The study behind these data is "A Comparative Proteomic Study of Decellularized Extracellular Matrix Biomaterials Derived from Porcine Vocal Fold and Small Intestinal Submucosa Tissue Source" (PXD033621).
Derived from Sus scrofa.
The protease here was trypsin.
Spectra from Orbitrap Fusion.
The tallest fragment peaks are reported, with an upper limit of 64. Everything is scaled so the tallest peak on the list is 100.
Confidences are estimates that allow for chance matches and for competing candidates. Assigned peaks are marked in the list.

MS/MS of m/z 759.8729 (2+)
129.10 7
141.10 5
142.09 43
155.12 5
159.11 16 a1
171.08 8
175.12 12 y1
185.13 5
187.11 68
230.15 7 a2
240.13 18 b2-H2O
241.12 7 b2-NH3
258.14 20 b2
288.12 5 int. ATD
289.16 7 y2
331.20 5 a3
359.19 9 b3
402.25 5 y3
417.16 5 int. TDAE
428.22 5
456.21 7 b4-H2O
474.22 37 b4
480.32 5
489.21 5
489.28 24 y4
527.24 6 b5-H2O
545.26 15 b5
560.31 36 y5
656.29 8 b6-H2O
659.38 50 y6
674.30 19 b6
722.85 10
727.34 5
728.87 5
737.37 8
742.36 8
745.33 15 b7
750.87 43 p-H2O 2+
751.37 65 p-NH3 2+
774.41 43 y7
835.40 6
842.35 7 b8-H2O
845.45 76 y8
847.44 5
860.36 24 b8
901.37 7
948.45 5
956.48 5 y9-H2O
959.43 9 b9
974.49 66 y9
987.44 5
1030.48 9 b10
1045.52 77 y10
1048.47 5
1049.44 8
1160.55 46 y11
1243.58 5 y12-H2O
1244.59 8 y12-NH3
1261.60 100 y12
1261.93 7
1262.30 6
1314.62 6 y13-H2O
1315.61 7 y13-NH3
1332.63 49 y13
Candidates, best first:
  K[Carboxymethyl]ATDAEADVASLNR [medium, 75%]
Precursor neutral mass: 1517.731 Da